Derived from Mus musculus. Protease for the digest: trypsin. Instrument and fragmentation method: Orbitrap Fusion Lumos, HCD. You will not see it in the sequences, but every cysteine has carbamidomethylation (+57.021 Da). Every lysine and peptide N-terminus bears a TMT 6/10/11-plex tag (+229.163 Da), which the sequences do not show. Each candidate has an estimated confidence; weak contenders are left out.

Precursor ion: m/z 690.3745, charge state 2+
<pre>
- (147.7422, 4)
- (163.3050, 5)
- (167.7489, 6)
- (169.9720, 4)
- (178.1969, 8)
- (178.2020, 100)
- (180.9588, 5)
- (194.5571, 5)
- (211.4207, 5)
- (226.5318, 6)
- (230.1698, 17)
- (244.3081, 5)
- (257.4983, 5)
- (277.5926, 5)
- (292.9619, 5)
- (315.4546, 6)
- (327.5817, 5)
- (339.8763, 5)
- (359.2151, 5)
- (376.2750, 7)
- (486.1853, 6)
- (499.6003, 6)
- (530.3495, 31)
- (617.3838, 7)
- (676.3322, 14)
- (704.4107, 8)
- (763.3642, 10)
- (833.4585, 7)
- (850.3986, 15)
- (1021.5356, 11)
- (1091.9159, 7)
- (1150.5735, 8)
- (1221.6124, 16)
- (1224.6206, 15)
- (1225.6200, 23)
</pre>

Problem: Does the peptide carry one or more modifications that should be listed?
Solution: No, none.

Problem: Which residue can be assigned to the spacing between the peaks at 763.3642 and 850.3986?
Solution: The gap comes to 87.0344. The residue that fits is serine (S), residue mass 87.0320.

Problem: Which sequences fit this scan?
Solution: ESTESSPGK [99%]

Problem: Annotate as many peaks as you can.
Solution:
230.1698  whole tag
359.2151  b1
376.2750  y1
530.3495  y3
617.3838  y4
676.3322  b4
704.4107  y5
763.3642  b5
833.4585  y6
850.3986  b6
1021.5356  y8

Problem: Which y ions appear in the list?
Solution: y1, y3, y4, y5, y6 and y8.

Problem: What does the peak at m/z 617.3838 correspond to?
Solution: The peak at m/z 617.3838 belongs to y4, i.e. the last 4 residues (SPGK), charge 1+.